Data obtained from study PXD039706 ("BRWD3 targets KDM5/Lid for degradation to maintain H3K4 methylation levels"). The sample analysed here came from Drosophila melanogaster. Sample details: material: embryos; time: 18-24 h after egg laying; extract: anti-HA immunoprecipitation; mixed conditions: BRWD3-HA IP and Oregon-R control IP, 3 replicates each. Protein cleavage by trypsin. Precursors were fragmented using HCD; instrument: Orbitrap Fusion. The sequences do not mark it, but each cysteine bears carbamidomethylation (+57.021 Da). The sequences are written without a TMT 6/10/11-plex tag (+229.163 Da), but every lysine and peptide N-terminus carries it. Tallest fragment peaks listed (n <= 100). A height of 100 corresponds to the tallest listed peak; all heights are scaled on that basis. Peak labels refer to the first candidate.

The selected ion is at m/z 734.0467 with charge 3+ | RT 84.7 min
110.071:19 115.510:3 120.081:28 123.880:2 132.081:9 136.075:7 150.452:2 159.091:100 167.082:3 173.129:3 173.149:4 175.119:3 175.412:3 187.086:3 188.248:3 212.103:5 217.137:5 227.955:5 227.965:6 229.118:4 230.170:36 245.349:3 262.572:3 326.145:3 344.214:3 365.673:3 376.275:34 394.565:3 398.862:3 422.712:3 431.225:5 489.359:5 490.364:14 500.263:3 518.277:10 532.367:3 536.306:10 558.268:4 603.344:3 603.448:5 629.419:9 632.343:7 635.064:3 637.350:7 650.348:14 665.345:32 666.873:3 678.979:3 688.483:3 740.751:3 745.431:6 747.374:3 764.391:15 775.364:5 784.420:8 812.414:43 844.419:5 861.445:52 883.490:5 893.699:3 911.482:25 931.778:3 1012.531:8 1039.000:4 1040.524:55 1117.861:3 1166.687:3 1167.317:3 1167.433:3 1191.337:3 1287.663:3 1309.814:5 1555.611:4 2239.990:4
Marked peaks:
376.275 → y_1
536.306 → y_2
650.348 → y_3
764.391 → y_4
861.445 → y_5
431.225 → y_5²⁺
344.214 → b_1
518.277 → b_3
665.345 → b_4
812.414 → b_5
911.482 → b_6
1040.524 → b_7
844.419 → y_5-NH3
422.712 → y_5-NH3²⁺
500.263 → b_3-H2O
637.350 → a_4
784.420 → a_5
883.490 → a_6
1012.531 → a_7
212.103 → int(PN)
229.118 → int(VE)
326.145 → int(PNN)
120.081 → immonium F
159.091 → immonium W
230.170 → cleaved tag
Top hit: NSSFFVEWIPNNCK
Est. probability: 99%
Formula: C95[13C]8H152N22[15N]2O27S
Cleavages seen: 11 of 13
Taxon: Drosophila melanogaster